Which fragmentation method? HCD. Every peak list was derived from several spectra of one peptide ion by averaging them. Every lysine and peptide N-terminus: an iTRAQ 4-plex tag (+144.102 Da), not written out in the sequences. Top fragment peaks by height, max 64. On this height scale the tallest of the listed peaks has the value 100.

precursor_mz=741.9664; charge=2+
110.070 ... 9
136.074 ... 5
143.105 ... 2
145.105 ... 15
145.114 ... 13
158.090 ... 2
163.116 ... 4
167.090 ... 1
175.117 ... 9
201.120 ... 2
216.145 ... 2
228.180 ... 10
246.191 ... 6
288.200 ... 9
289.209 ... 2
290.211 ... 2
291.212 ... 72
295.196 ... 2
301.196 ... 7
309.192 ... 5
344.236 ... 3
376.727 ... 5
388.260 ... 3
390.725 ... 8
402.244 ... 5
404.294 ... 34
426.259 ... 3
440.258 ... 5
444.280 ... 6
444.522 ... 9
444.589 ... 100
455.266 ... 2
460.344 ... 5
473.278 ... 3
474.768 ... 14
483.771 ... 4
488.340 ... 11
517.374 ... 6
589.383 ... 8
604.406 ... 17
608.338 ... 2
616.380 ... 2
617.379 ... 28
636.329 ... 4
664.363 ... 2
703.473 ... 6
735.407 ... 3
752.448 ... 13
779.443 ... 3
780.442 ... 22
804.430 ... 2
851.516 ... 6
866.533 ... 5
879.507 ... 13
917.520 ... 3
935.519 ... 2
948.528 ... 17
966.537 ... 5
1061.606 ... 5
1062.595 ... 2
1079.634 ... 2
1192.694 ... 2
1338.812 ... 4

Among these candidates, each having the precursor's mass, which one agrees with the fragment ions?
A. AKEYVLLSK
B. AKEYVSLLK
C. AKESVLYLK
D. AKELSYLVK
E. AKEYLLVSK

Answer: B (AKEYVSLLK). Matched b and y fragment ions: 12 for A, 17 for B, 9 for C, 6 for D and 9 for E.

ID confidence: 99%
Fragment assignments:
mz,ion
291.212,y1 +K
404.294,y2 +L
517.374,y3 +L
604.406,y4 +S
703.473,y5 +V
866.533,y6 +Y
216.145,b1 +A
488.340,b2 +K
617.379,b3 +E
780.442,b4 +Y
390.725,b4++
879.507,b5 +V
440.258,b5++
966.537,b6 +S
483.771,b6++
1079.634,b7 +L
1192.694,b8 +L
948.528,b6-H2O
474.768,b6-H2O++
1061.606,b7-H2O
1062.595,b7-NH3
460.344,a2
589.383,a3
752.448,a4
851.516,a5
201.120,internal SL
402.244,internal KE
664.363,internal KEYV
136.074,immonium Y
145.105,whole tag